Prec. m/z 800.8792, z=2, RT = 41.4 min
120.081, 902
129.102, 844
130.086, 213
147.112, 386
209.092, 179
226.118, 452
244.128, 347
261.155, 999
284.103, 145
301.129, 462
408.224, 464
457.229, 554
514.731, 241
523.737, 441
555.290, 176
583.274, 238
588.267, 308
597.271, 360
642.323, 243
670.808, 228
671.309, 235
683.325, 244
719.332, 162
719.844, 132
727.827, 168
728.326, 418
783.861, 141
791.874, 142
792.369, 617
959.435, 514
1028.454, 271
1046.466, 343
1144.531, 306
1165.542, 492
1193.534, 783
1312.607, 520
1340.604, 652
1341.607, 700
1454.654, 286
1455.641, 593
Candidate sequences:
1. YHRPEFESFFNK - secure, 99%
PTMs: none | Intensity explained: 85% | Species: Homo sapiens | Neutral mass: 1599.744 Da | Order not fixed by the main ion series: Y1-H2, P4-E5, F6-E7
What each peak is: 120.081 = immonium F | 129.102 = y1-H2O | 130.086 = y1-NH3 | 147.112 = y1 | 244.128 = y2-NH3 | 261.155 = y2 | 301.129 = b2 | 408.224 = y3 | 457.229 = b3 | 514.731 = b8-H2O++ | 523.737 = b8++ | 555.290 = y4 | 588.267 = b9-H2O++ | 597.271 = b9++ | 642.323 = y5 | 670.808 = b10++ | 671.309 = b10++ 13C | 683.325 = b5 | 727.827 = b11++ | 791.874 = precursor-H2O++ | 792.369 = precursor-NH3++ | 959.435 = b7 | 1028.454 = b8-H2O | 1046.466 = b8 | 1144.531 = y9 | 1165.542 = a9 | 1193.534 = b9 | 1312.607 = a10 | 1340.604 = b10 | 1341.607 = b10 13C | 1454.654 = b11

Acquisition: Species sampled: Homo sapiens. Digestion: trypsin. The spectra were recorded with HCD fragmentation.